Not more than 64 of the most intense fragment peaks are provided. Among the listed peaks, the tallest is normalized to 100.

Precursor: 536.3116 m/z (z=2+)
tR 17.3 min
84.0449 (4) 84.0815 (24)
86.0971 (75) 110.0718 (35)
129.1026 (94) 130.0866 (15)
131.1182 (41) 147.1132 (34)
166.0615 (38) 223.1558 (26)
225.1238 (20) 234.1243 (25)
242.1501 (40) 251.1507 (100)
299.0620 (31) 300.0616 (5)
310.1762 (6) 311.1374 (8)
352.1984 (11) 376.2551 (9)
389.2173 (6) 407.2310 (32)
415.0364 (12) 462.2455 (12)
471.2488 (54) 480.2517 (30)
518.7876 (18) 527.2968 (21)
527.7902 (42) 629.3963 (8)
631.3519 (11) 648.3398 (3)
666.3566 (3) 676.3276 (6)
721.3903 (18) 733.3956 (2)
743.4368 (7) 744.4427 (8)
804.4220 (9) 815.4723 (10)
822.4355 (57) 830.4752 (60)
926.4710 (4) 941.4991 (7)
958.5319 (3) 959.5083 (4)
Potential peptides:
#1 LQSNGPVTKK: 0.99
Modified residues: none | Formula: C46H82N14O15 | Monoisotopic mass: 1070.6084 Da | Precursor mass error: +0.2 ppm | Backbone bonds with an ion: 6 of 9 | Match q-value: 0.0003 | Taxon: Mus musculus | Order not shown by the fragments: G5-V7, T8-K9
Marked peaks:
y1-H2O+ 129.1026
imm. L/I 86.0971
y8+ 830.4752
y9-NH3++ 471.2488
parent-NH3++ 527.7902
b2+ 242.1501
y1+ 147.1132
y8-NH3++ 407.2310
imm. K-NH3 84.0815
b2-NH3+ 225.1238
y1-NH3+ 130.0866
y3+ 376.2551
y6+ 629.3963
y9-NH3+ 941.4991
y7+ 743.4368
imm. Q-NH3 84.0449
y9+ 958.5319

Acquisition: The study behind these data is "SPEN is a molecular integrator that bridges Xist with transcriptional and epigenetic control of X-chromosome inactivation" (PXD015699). Sample: Mus musculus. Sample conditions: material: nuclear extract; extract: GFP-trap immunoprecipitate. Protein digestion was performed with trypsin. Mass spectrometer: Q Exactive HF-X. Fragmentation method: HCD.